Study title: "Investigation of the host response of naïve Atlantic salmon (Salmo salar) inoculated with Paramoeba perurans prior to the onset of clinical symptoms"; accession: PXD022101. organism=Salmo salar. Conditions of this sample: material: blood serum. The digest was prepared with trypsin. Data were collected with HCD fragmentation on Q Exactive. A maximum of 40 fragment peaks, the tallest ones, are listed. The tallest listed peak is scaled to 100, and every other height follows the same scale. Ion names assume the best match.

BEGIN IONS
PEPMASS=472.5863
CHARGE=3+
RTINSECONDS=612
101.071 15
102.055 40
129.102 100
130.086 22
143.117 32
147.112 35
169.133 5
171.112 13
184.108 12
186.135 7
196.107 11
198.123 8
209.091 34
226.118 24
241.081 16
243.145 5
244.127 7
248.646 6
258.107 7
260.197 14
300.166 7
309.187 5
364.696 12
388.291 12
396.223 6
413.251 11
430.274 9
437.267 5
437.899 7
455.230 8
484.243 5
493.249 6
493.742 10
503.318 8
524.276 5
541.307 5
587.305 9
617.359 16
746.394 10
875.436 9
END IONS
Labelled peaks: y1 +K (147.112); y2 +L (260.197); y3 +K (388.291); y4 +D (503.318); y5 +N (617.359); y5(2+) (309.187); y6 +E (746.394); y7 +E (875.436); y10(2+) +GLQ (587.305); b2 +NK (243.145); b3 +G (300.166); b4 +L (413.251); b5 +Q (541.307); y1-H2O (129.102); y1-NH3 (130.086); y3-NH3(2+) (186.135); y6-H2O(2+) (364.696); y8-H2O(2+) (493.249); y8-NH3(2+) (493.742); b2-NH3 (226.118); b4-NH3 (396.223); b4-H2O(2+) (198.123); b5-NH3 (524.276); int. GL-CO (143.117); int. GL (171.112); int. DK (244.127); int. QE (258.107); imm(Q) (101.071); imm(E) (102.055)
Match: NKGLQEENDKLK
How sure: very strong, 99%
Calculated monoisotopic mass: 1414.7416 Da
Error: -3.2 ppm
From protein: Leucine-rich repeat-containing protein DDB_G0290503 isoform X1 (LOC106569441, A0ABM3CUI0)
Residues whose order the peaks leave open: N1-K2